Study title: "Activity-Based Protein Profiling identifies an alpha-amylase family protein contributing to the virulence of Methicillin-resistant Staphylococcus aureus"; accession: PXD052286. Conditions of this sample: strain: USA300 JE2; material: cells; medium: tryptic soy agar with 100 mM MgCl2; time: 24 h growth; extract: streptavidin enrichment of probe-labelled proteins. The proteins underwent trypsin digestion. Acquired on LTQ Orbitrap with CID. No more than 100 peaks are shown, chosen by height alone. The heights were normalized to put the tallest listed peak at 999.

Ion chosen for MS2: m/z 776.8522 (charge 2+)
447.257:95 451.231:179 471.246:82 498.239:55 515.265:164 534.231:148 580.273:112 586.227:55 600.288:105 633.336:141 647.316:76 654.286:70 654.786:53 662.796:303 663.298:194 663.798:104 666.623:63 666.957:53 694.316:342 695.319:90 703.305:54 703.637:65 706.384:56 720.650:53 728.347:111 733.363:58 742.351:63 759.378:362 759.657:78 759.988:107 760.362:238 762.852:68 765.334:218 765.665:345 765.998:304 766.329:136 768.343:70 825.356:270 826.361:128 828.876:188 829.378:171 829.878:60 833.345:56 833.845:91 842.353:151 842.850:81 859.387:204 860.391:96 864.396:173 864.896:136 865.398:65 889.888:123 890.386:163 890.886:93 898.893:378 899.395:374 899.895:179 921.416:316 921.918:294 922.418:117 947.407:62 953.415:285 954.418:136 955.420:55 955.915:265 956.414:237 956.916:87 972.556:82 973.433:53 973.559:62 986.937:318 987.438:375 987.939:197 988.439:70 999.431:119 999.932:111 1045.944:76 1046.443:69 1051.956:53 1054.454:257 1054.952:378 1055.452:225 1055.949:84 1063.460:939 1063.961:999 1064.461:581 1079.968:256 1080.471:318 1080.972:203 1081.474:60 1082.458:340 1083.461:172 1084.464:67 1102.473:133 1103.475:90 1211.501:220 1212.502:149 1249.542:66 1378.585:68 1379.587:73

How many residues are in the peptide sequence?
It contains 12 residues.

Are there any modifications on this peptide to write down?
The answer is no.

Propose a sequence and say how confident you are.
DILEEQMNEFER
Match confidence: 99%

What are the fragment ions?
y3 = 451.231 | y4 = 580.273 | y5 = 694.316 | y6 = 825.356 | y7 = 953.415 | y8 = 1082.458 | y9 = 1211.501 | y10²⁺ = 662.796 | b4 = 471.246 | b5 = 600.288 | b6 = 728.347 | b7 = 859.387 | b8 = 973.433 | b9 = 1102.473 | b10 = 1249.542 | b11 = 1378.585 | y10-NH3²⁺ = 654.286 | parent-NH3²⁺ = 768.343 | y10-NH3²⁺+i = 654.786 | y10²⁺+i = 663.298 | y10²⁺+2i = 663.798 | y5+i = 695.319 | y6+i = 826.361 | b7+i = 860.391 | y7+i = 954.418 | y7+2i = 955.420 | y8+i = 1083.461 | y8+2i = 1084.464 | b9+i = 1103.475 | y9+i = 1212.502 | b11+i = 1379.587

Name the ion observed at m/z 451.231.
Assignment for m/z 451.231: y3, i.e. the last 3 residues (FER), charge 1+.